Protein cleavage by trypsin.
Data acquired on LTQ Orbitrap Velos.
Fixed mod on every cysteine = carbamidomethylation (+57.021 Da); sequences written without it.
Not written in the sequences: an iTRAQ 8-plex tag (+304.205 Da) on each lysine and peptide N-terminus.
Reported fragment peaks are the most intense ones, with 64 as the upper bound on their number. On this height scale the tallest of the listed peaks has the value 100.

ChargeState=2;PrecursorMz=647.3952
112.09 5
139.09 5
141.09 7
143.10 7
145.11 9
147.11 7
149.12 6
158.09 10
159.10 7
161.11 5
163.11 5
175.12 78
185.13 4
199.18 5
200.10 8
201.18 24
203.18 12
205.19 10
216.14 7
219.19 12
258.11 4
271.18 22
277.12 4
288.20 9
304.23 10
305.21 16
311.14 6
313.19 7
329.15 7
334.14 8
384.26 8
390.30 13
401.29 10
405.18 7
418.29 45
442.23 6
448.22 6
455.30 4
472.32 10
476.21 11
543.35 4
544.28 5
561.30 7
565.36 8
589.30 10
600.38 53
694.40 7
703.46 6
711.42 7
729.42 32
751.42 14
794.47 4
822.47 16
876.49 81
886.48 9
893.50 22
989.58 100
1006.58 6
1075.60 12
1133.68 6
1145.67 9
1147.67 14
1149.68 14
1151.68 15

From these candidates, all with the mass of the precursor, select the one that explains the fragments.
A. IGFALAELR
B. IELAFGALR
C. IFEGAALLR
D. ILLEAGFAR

IFEGAALLR, labeled C.

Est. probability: 99%
Peak assignments: Imm-R-NH3 (112.09), y1-NH3 (158.09), y1 (175.12), internal AL (185.13), internal GAA (200.10), internal EGA (258.11), y2-NH3 (271.18), internal FE (277.12), y2 (288.20), internal GAAL (313.19), internal EGAA (329.15), internal FEG (334.14), y3-NH3 (384.26), a1 (390.30), y3 (401.29), internal FEGA (405.18), b1 (418.29), y4-NH3 (455.30), y4 (472.32), y5 (543.35), b2 (565.36), y6 (600.38), b3 (694.40), y7-H2O (711.42), y7 (729.42), b4 (751.42), a5 (794.47), b5 (822.47), y8 (876.49), b6 (893.50), b7 (1006.58)